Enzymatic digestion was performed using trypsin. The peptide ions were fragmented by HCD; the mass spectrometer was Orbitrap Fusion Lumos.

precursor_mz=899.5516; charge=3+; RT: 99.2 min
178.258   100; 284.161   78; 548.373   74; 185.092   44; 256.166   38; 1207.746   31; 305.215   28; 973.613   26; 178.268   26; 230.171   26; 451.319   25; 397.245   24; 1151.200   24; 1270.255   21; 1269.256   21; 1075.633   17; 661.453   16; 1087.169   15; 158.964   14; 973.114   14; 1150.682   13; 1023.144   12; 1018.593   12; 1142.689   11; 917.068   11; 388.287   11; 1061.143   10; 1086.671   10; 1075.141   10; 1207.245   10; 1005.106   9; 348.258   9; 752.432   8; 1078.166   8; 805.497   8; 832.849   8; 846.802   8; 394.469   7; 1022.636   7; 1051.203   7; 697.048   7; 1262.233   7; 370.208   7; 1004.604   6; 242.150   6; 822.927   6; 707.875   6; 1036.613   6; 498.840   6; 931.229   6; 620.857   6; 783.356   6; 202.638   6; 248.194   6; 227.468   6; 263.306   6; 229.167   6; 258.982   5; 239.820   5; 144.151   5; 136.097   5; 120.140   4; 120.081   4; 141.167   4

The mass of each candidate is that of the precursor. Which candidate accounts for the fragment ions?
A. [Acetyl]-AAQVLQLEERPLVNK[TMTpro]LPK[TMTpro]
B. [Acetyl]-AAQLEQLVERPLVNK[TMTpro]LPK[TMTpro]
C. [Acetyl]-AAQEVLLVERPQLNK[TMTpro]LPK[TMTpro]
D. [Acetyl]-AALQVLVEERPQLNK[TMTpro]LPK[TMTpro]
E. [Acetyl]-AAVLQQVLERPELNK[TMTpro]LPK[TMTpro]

E

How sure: 99%
Fragment annotation:
y(1) +K[TMTpro]: 451.319
y(2) +P: 548.373
y(3) +L: 661.453
y(11)(2+): 973.114
y(12)(2+) +V: 1022.636
y(13)(2+) +Q: 1086.671
y(15)(2+) +LQ: 1207.245
b(2) +[Acetyl]-AA: 185.092
b(3) +V: 284.161
b(4) +L: 397.245
b(7) +QQV: 752.432
b(15)(2+): 1018.593
b(16)(2+) +L: 1075.141
y(13)-NH3(2+): 1078.166
a(3): 256.166
int LQQ: 370.208
whole tag: 305.215
y(11)(2+) M+1: 973.613
y(12)(2+) M+1: 1023.144
y(13)(2+) M+1: 1087.169